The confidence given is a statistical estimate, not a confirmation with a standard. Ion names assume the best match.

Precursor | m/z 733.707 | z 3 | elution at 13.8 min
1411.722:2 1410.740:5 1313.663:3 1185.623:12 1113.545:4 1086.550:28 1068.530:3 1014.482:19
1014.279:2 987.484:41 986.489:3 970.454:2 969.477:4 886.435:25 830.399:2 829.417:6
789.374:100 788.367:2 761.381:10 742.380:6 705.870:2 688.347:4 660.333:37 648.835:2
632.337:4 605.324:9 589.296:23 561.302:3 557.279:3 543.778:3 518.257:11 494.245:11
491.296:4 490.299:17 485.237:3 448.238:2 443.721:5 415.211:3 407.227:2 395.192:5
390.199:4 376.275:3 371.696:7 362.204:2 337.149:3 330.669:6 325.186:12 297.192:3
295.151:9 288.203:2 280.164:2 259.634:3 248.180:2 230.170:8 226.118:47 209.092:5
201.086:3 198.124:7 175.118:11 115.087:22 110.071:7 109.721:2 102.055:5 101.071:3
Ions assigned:
175.118	y1 +R
288.203	y2 +I
490.299	y4 +TT
605.324	y5 +D
742.380	y6 +H
371.696	y6++
829.417	y7 +S
415.211	y7++
443.721	y8++ +G
987.484	y9 +T
494.245	y9++
1086.550	y10 +V
543.778	y10++
1185.623	y11 +V
1410.740	y13 +PQ
705.870	y13++
390.199	b1 +(+229.16)-C(+57.02)
518.257	b2 +Q
589.296	b3 +A
660.333	b4 +A
789.374	b5 +E
886.435	b6 +P
1014.482	b7 +Q
1113.545	b8 +V
1313.663	b10 +VT
969.477	y9-H2O
970.454	y9-NH3
485.237	y9-H2O++
1068.530	y10-H2O
648.835	y12-NH3++
761.381	y14-H2O++
362.204	a1
561.302	a3
632.337	a4
986.489	a7
198.124	int(PQ-CO)
201.086	int(AE)
226.118	int(PQ)
325.186	int(PQV)
101.071	Imm-Q
102.055	Imm-E
110.071	Imm-H
230.170	whole tag
Assignment: (+229.16)-C(+57.02)QAAEPQVVTGSHDTTIR, 0.99
Theoretical neutral mass: 2198.0953 Da
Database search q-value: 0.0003
Protein match: Pleiotropic regulator 1 (PLRG1, A0A1L1RM96)
Organism: Gallus gallus
Neutral mass: 2198.099 Da
Residues the ladder does not order: none

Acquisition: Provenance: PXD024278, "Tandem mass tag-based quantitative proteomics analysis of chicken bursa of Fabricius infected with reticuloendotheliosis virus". The biological source of the sample is Gallus gallus. Sample conditions: strain: specific-pathogen-free chicken; material: bursa of Fabricius; fraction: 5. The peptides result from digestion with trypsin. The instrument in this experiment was Q Exactive Plus; ions were fragmented by HCD.